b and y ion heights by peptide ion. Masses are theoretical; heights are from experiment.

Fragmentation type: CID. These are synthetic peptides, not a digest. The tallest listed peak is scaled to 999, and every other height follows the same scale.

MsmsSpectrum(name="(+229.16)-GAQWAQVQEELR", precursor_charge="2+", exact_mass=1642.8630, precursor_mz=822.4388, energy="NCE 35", mass_to_charge=np.array([287.192,288.203,358.229,387.211,417.246,486.287,486.759,546.288,672.367,674.347,679.347,743.404,773.415,871.462,901.474,970.531,972.511,1098.589,1158.590,1227.632,1286.649,1356.675,1357.686,1469.759]), intensity=np.array([125,500,458,166,166,666,166,125,666,624,916,916,291,999,375,500,666,250,541,333,208,541,541,208]), annotation=["b1","y2","b2","y6++","y3","b3","y8++","y4","b4","y5","y11++","b5","y6","b6","y7","b7","y8","b8","y9","b9","y10","b10","y11","b11"])

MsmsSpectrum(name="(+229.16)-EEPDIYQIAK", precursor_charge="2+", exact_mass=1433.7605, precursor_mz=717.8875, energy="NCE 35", mass_to_charge=np.array([218.150,331.234,359.213,459.293,474.263,488.255,585.308,622.356,700.335,735.440,813.419,850.467,947.520,976.482,1076.562,1104.541,1217.625,1288.662]), intensity=np.array([60,130,50,80,10,350,20,80,649,200,999,30,130,270,50,480,240,180]), annotation=["y2","y3","b1","y4","y8++","b2","b3","y5","b4","y6","b5","y7","y8","b6","y9","b7","b8","b9"])

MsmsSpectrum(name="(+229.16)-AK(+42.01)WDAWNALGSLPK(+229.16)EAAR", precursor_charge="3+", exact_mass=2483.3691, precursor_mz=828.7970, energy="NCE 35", mass_to_charge=np.array([301.207,317.193,386.713,422.232,446.236,450.777,471.313,507.319,515.271,550.835,572.293,579.346,607.811,635.888,657.392,664.353,671.406,692.864,728.428,736.380,772.419,792.922,803.494,821.467,841.449,843.456,856.986,900.546,914.499,1007.539,1013.630,1029.536,1084.599,1100.662,1120.117,1143.578,1155.636,1157.684,1214.616,1270.768,1327.700,1341.805,1384.721,1455.848,1471.753,1584.837]), intensity=np.array([90,70,40,40,40,120,240,100,130,80,110,180,999,190,130,30,180,20,210,30,819,60,80,40,80,519,829,659,150,240,110,160,250,120,40,100,320,599,110,120,50,60,20,50,20,10]), annotation=["b1","y3","b4++","b5++","y4","y6++","b2","y7++","b6++","y8++","b7++","y9++","b8++","y10++","b3","b9++","y11++","b10++","y12++","b11++","b4","b12++","y5","y13++","b13++","b5","y14++","y6","y15++","y16++","y7","b6","b15++","y8","b16++","b7","b17++","y9","b8","y10","b9","y11","b10","y12","b11","b12"])

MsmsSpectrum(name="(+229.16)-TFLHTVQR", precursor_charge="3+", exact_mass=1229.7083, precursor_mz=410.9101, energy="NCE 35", mass_to_charge=np.array([175.119,252.150,303.178,320.680,331.218,364.718,402.246,415.242,450.756,464.776,478.286,503.294,528.806,591.370,640.353,728.429]), intensity=np.array([60,10,80,260,20,689,200,120,20,30,340,999,140,909,90,20]), annotation=["y1","y4++","y2","y5++","b1","b4++","y3","b5++","y7++","b6++","b2","y4","b7++","b3","y5","b4"])